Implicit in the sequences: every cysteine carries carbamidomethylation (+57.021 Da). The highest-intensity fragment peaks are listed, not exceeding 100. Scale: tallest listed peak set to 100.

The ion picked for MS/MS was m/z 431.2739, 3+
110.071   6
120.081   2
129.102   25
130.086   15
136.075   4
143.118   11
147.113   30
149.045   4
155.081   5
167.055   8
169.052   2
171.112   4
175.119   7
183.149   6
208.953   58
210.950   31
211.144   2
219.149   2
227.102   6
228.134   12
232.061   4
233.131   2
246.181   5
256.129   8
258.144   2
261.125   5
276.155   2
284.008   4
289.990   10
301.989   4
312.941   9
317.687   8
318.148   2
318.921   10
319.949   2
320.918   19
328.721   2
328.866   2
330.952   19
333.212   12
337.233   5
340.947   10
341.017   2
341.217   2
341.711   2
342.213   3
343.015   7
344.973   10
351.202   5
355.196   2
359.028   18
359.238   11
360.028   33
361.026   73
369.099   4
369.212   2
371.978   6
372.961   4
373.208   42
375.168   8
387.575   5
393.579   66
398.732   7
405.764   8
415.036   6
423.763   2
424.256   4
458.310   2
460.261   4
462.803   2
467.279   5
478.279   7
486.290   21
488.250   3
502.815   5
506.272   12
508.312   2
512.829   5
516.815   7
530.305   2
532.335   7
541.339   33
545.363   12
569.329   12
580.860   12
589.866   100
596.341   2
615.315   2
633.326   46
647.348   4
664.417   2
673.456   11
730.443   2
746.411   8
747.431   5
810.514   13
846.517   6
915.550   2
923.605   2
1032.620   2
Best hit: IPGTLHKIVSVK, probability 98%
PTMs: none | Calculated mass: 1290.8024 Da | Mass error: -1.9 ppm | Share of listed intensity explained: 38% | Protein: DEP domain-containing protein 7 (DEPDC7, Q96QD5) | Taxon: Homo sapiens
Peaks accounted for: y1 +K 147.113; y2 +V 246.181; y3 +S 333.212; y5 +IV 545.363; y6 +K 673.456; y6(2+) 337.233; y7 +H 810.514; y7(2+) 405.764; y8 +L 923.605; y9(2+) +T 512.829; y10(2+) +G 541.339; y11(2+) +P 589.866; y11(3+) 393.579; b2 +IP 211.144; b4 +GT 369.212; y1-H2O 129.102; y1-NH3 130.086; y6-NH3(2+) 328.721; y10-H2O(2+) 532.335; y11-H2O(2+) 580.860; b4-H2O 351.202; a2 183.149; a4 341.217; int(PGT) 256.129; int(PGTLH) 506.272; imm H 110.071

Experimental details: Taxonomy: Homo sapiens. Protein cleavage by trypsin. The method of fragmentation was HCD.